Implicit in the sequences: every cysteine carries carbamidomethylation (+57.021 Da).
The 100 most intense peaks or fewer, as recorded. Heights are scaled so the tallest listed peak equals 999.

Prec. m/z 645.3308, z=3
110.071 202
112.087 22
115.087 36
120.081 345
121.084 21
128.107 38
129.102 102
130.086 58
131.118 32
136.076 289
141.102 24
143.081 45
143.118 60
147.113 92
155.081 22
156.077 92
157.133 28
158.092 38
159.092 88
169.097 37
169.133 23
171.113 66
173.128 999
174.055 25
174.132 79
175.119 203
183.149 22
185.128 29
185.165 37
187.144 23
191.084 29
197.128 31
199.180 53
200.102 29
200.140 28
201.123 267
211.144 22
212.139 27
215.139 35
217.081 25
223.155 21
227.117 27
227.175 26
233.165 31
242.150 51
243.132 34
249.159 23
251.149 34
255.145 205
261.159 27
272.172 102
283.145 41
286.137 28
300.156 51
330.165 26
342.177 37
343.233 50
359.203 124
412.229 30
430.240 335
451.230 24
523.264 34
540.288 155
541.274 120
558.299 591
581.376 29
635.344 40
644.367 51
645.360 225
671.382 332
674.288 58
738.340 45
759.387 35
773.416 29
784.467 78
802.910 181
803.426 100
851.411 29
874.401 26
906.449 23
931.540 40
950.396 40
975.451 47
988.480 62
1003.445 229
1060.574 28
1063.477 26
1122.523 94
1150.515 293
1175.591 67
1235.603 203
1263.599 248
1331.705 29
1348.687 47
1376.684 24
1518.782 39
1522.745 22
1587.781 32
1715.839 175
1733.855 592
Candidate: SLESWRDEFLIQASPR (0.99)
PTMs: none | Precursor error: +0.6 ppm | Matched intensity: 71% | Bonds covered: 12 of 15 | Residues whose order the peaks leave open: S1-L2, S4-W5, R6-D7
Fragment annotation:
112.087 → immonium R-NH3
120.081 → immonium F
121.084 → immonium F isotope
158.092 → y(1)-NH3
159.092 → immonium W
173.128 → a(2)
174.132 → a(2) isotope
175.119 → y(1)
199.180 → internal LI-CO
200.102 → internal QA
201.123 → b(2)
215.139 → internal LE-CO
217.081 → internal ES
227.175 → internal LI
233.165 → internal FL-CO
242.150 → internal IQ
243.132 → internal LE
255.145 → y(2)-NH3
261.159 → internal FL
272.172 → y(2)
330.165 → b(3)
342.177 → y(3)-NH3
359.203 → y(3)
412.229 → y(4)-H2O
430.240 → y(4)
540.288 → y(5)-H2O
541.274 → y(5)-NH3
558.299 → y(5)
671.382 → y(6)
784.467 → y(7)
802.910 → y(13)(2+)
874.401 → b(7)
931.540 → y(8)
975.451 → a(8)
1003.445 → b(8)
1060.574 → y(9)
1122.523 → a(9)
1150.515 → b(9)
1235.603 → a(10)
1263.599 → b(10)
1331.705 → y(11)
1348.687 → a(11)
1376.684 → b(11)
1587.781 → y(13)-NH3
1715.839 → y(14)-H2O
1733.855 → y(14)

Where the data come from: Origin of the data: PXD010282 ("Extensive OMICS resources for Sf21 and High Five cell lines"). Species in the dataset: Spodoptera frugiperda and Trichoplusia ni. Experimental condition: strain: Sf21; material: cells; extract: tryptic peptides, high pH reversed-phase prefractionated; method: MaxQuant Andromeda peak list, HCD FTMS. Proteins were cut into peptides with trypsin. Fragment m/z values are singly charged equivalents where a charge could be assigned, and as recorded otherwise.